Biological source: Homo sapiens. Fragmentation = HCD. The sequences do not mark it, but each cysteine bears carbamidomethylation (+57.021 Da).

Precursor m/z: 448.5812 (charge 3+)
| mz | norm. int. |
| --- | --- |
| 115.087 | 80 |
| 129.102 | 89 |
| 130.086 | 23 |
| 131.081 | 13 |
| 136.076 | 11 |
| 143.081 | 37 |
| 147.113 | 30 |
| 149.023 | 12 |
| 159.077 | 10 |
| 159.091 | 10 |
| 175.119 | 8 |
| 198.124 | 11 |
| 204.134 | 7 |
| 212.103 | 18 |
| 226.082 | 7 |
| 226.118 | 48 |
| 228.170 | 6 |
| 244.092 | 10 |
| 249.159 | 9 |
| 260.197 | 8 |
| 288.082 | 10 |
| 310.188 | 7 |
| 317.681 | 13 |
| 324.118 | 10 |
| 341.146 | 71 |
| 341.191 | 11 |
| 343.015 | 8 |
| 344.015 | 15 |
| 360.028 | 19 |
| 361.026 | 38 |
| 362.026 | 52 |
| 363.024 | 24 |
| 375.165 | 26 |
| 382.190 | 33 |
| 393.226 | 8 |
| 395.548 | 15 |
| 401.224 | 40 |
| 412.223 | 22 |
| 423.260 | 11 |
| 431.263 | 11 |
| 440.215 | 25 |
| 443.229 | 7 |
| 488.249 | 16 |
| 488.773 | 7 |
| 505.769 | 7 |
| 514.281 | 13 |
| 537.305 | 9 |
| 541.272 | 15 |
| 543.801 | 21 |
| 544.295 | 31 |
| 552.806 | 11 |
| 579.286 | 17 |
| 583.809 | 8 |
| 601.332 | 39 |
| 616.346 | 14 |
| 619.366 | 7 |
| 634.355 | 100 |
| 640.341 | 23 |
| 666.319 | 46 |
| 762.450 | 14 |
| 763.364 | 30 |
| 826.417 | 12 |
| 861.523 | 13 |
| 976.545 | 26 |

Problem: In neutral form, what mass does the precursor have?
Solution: Neutral mass: 1342.722 Da; formula: (m/z − 1.00728) × 3.

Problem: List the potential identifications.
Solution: AAPQDVKPNYLK, secure

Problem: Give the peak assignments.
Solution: 147.113: y1; 260.197: y2; 423.260: y3; 537.305: y4; 634.355: y5; 317.681: y5 2+; 762.450: y6; 861.523: y7; 431.263: y7 2+; 976.545: y8; 488.773: y8 2+; 552.806: y9 2+; 601.332: y10 2+; 401.224: y10 3+; 143.081: b2; 129.102: y1-H2O; 130.086: y1-NH3; 543.801: y9-H2O 2+; 544.295: y9-NH3 2+; 115.087: a2; 341.146: internal PQD; 375.165: internal PNY; 440.215: internal PQDV; 488.249: internal PNYL; 136.076: Y immonium